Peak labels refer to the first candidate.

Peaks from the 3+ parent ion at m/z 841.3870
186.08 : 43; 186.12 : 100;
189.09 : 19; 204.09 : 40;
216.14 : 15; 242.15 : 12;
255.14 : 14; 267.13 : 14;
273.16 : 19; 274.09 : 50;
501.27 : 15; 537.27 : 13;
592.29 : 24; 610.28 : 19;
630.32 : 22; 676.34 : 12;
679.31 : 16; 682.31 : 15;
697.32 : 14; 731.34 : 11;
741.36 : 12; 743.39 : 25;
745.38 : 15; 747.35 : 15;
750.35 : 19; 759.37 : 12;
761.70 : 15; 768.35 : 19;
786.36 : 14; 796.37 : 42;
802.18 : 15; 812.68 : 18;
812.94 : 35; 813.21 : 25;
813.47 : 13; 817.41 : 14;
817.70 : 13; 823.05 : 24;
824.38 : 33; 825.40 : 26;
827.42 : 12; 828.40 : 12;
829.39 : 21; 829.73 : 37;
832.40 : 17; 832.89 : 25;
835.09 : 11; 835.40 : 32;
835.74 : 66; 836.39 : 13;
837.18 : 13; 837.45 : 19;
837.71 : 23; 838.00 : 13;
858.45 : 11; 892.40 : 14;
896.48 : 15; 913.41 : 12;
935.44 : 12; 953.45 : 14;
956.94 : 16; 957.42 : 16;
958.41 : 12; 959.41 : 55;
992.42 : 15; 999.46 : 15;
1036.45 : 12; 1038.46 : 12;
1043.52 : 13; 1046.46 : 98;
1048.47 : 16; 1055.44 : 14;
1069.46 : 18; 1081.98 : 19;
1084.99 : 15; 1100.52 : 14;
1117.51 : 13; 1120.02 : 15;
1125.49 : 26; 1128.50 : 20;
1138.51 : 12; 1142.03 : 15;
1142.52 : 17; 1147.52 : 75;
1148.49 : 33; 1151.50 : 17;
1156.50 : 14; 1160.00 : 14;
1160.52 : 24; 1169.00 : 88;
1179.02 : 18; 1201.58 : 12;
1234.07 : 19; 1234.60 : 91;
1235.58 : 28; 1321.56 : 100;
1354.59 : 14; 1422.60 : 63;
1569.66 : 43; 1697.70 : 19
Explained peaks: 267.13 -> y(2) +TF, 682.31 -> y(6), 796.37 -> y(7) +N, 959.41 -> y(8) +Y, 1046.46 -> y(9) +S, 1147.52 -> y(10) +T, 1321.56 -> y(12) +SS, 1422.60 -> y(13) +T, 1569.66 -> y(14) +F, 1697.70 -> y(15) +Q, 913.41 -> y(16)^2 +K, 956.94 -> y(17)^2 +S, 1038.46 -> y(18)^2 +Y, 1081.98 -> y(19)^2 +S, 1125.49 -> y(20)^2 +S, 1169.00 -> y(21)^2 +S, 186.12 -> b(2) +GK, 273.16 -> b(3) +S, 610.28 -> b(6) +SSY, 697.32 -> b(7) +S, 825.40 -> b(8) +K, 953.45 -> b(9) +Q, 1100.52 -> b(10) +F, 1201.58 -> b(11) +T, 1084.99 -> b(20)^2, 1128.50 -> b(21)^2 +S, 1179.02 -> b(22)^2 +T, 1160.00 -> y(21)-H2O^2, 1160.52 -> y(21)-NH3^2, 255.14 -> b(3)-H2O, 592.29 -> b(6)-H2O, 679.31 -> b(7)-H2O, 935.44 -> b(9)-H2O, 1120.02 -> b(21)-NH3^2, 835.40 -> p-H2O^3, 189.09 -> int(TS), 216.14 -> int(KS), 835.74 -> p-H2O^3 M+1
Call: GKSSSYSKQFTSSTSYNRGDSTF
Conf.: confident
Modified residues: none
Mass error: +1.4 ppm
Matched intensity: 50%
Backbone bonds with an ion: 18 of 22
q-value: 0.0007
Species: Homo sapiens
Residues the ladder does not order: G1-K2, R18-D20

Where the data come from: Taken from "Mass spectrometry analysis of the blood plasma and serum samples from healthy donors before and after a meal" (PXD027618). The biological source of the sample is Homo sapiens. Experimental condition: material: blood serum; clinical group: healthy; extract: endogenous peptides (below 10 kDa ultrafiltrate, C18 desalted). These are peptides measured without any protease digest. MS used: Q Exactive HF.